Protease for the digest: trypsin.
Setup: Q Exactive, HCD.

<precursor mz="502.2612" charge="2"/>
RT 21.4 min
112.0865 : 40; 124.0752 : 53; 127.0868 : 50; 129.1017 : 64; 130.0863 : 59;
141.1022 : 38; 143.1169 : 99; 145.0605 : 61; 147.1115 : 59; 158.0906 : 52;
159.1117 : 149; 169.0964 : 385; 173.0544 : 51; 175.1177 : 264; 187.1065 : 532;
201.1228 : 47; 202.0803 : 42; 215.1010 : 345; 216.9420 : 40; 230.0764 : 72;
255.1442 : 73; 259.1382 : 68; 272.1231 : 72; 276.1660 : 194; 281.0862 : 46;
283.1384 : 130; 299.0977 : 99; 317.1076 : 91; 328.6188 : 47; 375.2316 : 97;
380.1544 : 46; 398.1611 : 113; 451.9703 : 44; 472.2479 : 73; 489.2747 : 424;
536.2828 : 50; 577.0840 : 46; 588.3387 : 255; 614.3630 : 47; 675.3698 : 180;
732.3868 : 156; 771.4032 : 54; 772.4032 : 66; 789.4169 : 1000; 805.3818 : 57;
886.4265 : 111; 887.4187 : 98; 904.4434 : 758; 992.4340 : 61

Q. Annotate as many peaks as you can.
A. y1 +R at 175.1177, y2 +T at 276.1660, y3 +V at 375.2316, y4 +N at 489.2747, y5 +V at 588.3387, y6 +S at 675.3698, y7 +G at 732.3868, y8 +G at 789.4169, y9 +D at 904.4434, b2 +VD at 215.1010, b3 +G at 272.1231, y1-NH3 at 158.0906, y2-NH3 at 259.1382, y4-NH3 at 472.2479, y8-H2O at 771.4032, y9-H2O at 886.4265, y9-NH3 at 887.4187, b5-H2O at 398.1611, a2 at 187.1065, internal-GS at 145.0605, internal-DG at 173.0544, internal-VT at 201.1228, internal-GGS at 202.0803, internal-DGG at 230.0764, internal-DGGS at 317.1076, imm(R-NH3) at 112.0865

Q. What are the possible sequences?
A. VDGGSVNVTR 99%